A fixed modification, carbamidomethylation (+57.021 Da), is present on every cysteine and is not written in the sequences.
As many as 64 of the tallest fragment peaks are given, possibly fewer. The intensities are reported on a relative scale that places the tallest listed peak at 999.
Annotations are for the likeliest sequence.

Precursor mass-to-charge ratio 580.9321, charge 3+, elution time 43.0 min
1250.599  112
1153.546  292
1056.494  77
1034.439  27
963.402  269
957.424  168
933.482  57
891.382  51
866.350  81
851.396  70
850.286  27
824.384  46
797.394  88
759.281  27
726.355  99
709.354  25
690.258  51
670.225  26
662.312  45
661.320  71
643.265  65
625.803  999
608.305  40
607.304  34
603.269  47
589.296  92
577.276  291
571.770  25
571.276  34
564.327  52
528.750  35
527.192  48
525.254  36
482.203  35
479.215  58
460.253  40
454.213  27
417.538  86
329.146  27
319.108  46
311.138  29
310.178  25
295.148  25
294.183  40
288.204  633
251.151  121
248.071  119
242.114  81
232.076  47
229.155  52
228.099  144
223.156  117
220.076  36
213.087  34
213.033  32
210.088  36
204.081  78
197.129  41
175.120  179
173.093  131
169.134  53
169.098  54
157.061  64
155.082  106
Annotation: 175.120 is y1; 288.204 is y2; 589.296 is y5; 295.148 is y5^2; 726.355 is y6; 797.394 is y7; 957.424 is y8; 479.215 is y8^2; 1056.494 is y9; 528.750 is y9^2; 1153.546 is y10; 577.276 is y10^2; 1250.599 is y11; 625.803 is y11^2; 661.320 is y12^2; 173.093 is b2; 155.082 is b2-18; 242.114 is b3-18; 169.098 is int(AP); 169.134 is int(PV-28); 197.129 is int(PV); 204.081 is int(CA-28); 220.076 is int(SC-28); 232.076 is int(CA); 248.071 is int(SC); 294.183 is int(PPV); 319.108 is int(SCA); 454.213 is int(PPVC); 525.254 is int(PPVCA); 662.312 is int(PPVCAH)
Assignment: ATSCAPPVCAHGEDLR
Estimated probability: 98%
Molecular formula: C70H113N23O25S2
Theoretical neutral mass: 1739.7719 Da
Intensity explained: 68%
Bonds covered: 11 of 15
Protein match: Hemocytin (P98092)
Residues: 2323-2338
Order not fixed by the main ion series: A1-T2, S3-C4, G12-D14

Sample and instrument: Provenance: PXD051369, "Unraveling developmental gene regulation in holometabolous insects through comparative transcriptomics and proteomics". The sample material stems from Bombyx mori. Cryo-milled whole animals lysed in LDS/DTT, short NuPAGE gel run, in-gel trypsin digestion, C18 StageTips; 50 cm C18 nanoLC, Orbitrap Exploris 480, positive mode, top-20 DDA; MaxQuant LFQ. Experimental condition: material: whole animal; time: pupa, day 3 post-pupation; stage: pupa. Digestion: trypsin. Spectra from Orbitrap Exploris 480, fragmentation method HCD.